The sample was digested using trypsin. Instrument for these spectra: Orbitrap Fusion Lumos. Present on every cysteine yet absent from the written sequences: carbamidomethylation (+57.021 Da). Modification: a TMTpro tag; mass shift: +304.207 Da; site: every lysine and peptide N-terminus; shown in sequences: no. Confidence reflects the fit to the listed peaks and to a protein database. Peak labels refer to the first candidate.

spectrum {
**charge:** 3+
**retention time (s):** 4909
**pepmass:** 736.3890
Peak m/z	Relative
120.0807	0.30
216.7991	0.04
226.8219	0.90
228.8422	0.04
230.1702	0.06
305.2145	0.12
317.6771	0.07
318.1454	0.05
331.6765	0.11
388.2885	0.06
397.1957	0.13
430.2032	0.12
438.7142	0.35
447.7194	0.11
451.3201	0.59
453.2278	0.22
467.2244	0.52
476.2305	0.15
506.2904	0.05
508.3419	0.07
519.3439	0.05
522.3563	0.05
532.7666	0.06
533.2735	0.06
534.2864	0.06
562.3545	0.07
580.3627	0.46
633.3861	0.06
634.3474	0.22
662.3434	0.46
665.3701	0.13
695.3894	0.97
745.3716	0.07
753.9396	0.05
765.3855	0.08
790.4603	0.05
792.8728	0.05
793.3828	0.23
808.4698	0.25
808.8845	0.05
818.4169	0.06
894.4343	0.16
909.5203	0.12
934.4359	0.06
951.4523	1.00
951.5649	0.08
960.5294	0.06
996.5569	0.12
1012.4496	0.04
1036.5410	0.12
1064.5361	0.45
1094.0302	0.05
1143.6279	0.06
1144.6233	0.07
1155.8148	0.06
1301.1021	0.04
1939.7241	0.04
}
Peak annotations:
120.0807,F immonium
305.2145,whole tag
451.3201,y1+
506.2904,a2+
534.2864,b2+
562.3545,y2-H2O+
580.3627,y2+
634.3474,a3+
662.3434,b3+
695.3894,y3+
765.3855,a4+
790.4603,y4-H2O+
793.3828,b4+
808.4698,y4+
894.4343,b5+
909.5203,y5+
951.4523,b6+
996.5569,y6+
1036.5410,a7+
1064.5361,b7+
1143.6279,y7+
1144.6233,y7+ 13C
Suggested sequence: S(fo)NQMTGLFSTIDEK [85%]
Mods: formylation on S1
Molecular formula: C83[13C]14H157N19[15N]4O32S
Matched intensity: 59%
Bond coverage: 12 of 13
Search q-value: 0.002